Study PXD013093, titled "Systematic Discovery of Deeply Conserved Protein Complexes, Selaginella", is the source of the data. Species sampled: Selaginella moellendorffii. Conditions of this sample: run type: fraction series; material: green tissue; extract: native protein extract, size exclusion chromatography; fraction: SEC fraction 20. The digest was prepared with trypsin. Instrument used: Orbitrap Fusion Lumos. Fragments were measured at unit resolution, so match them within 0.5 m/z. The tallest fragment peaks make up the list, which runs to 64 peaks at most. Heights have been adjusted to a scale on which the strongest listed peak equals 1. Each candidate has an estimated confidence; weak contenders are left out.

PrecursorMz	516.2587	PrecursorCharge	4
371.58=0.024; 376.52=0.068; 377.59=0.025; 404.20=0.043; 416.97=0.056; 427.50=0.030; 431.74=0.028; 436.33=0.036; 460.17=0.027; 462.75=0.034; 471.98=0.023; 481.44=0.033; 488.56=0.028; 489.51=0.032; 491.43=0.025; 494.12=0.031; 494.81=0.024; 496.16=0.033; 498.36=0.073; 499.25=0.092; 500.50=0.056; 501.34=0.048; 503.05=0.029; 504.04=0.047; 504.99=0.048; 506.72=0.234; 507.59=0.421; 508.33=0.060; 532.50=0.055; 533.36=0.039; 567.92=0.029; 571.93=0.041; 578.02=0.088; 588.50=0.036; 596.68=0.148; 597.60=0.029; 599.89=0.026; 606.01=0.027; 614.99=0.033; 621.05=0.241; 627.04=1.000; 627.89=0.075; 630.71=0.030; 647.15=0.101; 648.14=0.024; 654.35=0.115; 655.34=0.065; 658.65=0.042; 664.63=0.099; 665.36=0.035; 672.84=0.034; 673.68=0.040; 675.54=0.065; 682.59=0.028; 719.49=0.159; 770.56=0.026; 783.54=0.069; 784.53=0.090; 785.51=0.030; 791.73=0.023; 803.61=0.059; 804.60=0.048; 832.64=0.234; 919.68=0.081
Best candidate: ALM(ox)DHDATGASGLSTETIKK
Est. probability: 0.99
PTMs: oxidation on M3
Formula: C85H144N24O33S
Monoisotopic mass: 2061.0048 Da
Mass error: +0.4 ppm
Matched intensity: 33%
Bond coverage: 7 of 19
Protein match: etheroleic acid synthase (CYP74J1, D8T6U4)
Organism: Selaginella moellendorffii
Residues whose order the peaks leave open: D4-A7, G9-G12, L13-S14, T15-K20
Explained peaks: y17+++ 578.02, y12++ 596.68, y18+++ 627.04, y13++ 647.15, y19+++ 664.63, y6 719.49, y8 919.68